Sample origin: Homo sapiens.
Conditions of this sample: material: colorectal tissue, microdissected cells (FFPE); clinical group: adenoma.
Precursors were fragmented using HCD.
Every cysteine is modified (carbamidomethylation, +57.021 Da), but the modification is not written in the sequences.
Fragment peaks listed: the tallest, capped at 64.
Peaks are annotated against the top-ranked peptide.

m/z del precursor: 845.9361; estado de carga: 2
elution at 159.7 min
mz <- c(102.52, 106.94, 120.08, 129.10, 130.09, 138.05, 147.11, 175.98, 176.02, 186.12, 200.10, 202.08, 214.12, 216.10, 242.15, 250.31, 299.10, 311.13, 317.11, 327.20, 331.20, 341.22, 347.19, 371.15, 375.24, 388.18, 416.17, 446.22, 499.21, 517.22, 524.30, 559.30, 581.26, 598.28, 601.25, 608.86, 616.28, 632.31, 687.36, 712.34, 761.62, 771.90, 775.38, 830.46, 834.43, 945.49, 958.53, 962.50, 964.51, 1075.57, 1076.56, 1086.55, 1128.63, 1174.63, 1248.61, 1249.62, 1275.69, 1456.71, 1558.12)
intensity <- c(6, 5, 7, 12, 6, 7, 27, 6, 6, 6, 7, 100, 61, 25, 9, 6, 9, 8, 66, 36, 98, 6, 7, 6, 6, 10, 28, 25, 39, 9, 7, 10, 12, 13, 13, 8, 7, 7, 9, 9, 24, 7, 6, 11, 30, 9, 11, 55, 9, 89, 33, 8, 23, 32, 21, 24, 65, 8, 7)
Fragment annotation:
120.08 imm(F)
129.10 y1-H2O
130.09 y1-NH3
147.11 y1
202.08 b2
299.10 b3-H2O
317.11 b3
331.20 y3
341.22 internal-VLQ
388.18 a4
416.17 b4
446.22 y4
499.21 b5-H2O
517.22 b5
559.30 y5
598.28 b6-H2O
616.28 b6
687.36 y6
712.34 b7-NH3
834.43 y7
945.49 y8-NH3
962.50 y8
1075.57 y9
1174.63 y10
1275.69 y11
Putative peptide: NSDVTVLQFQIDPSK, probability 0.99
Modifications: none | Theoretical neutral mass: 1689.8574 Da | Precursor error: +0.2 ppm | Intensity explained: 63% | Neutral mass: 1689.858 Da